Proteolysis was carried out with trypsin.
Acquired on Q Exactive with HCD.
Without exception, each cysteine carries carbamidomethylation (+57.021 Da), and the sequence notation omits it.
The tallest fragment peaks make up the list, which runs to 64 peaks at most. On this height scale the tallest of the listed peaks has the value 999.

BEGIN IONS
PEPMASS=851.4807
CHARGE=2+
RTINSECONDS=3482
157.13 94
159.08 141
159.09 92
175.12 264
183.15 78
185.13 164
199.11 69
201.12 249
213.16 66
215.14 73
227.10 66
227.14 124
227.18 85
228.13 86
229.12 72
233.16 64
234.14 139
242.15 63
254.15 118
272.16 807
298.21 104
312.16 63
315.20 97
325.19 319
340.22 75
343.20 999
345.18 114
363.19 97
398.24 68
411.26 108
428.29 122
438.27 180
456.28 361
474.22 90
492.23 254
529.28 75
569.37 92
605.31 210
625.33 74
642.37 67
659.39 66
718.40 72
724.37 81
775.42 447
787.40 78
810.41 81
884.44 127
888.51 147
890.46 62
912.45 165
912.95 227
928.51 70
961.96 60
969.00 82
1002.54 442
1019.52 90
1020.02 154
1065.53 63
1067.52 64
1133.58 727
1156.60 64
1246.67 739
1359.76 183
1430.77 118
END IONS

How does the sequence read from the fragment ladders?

At charge 2+, a precursor m/z of 851.4807 gives a neutral mass of 1700.947 Da.

y ions read from the C-terminal end; the starting point is water plus a proton (19.018):
y2 234.14: +215.12 = possibly K + S
y3 363.19: +129.05 = E
y4 492.23: +129.04 = E
y5 605.31: +113.08 = L/I
y6 718.40: +113.09 = L/I
y7 775.42: +57.02 = G
y8 888.51: +113.09 = L/I
y9 1002.54: +114.03 = N
y10 1133.58: +131.04 = M
y11 1246.67: +113.09 = L/I
y12 1359.76: +113.09 = L/I
Beyond the last y ion, up to the whole peptide (MH+): 342.19 = possibly R + W

Take a proton (1.007) as the start and read the b series from the N-terminus:
b2 159.08: +158.07 = possibly A + S, or G + T
b3 272.16: +113.08 = L/I
b4 343.20: +71.04 = A
b5 456.28: +113.08 = L/I

These singly charged ions give only part of the sequence: <158.07>LALLMNLGLLEE<215.12>. L is written for L/I.

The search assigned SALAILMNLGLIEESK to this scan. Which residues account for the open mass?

The gap of 158.07 is SA, calculated 158.069.
The gap of 215.12 is SK, calculated 215.127.
Calculated mass 1700.938 Da; observed 1700.947 Da.

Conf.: very high, 99%
Ion assignments: y(2) (234.14), y(3) (363.19), y(4) (492.23), y(5) (605.31), y(6) (718.40), y(7) (775.42), y(8) (888.51), y(9) (1002.54), y(10) (1133.58), y(11) (1246.67), y(12) (1359.76), b(2) (159.08), b(3) (272.16), b(4) (343.20), b(5) (456.28), y(3)-H2O (345.18), b(3)-H2O (254.15), b(4)-H2O (325.19), b(5)-H2O (438.27), a(4) (315.20), a(5) (428.29), AL-CO internal (157.13), AL internal (185.13), IL internal (227.18), NL internal (228.13), LAI internal (298.21), NLGL internal (398.24)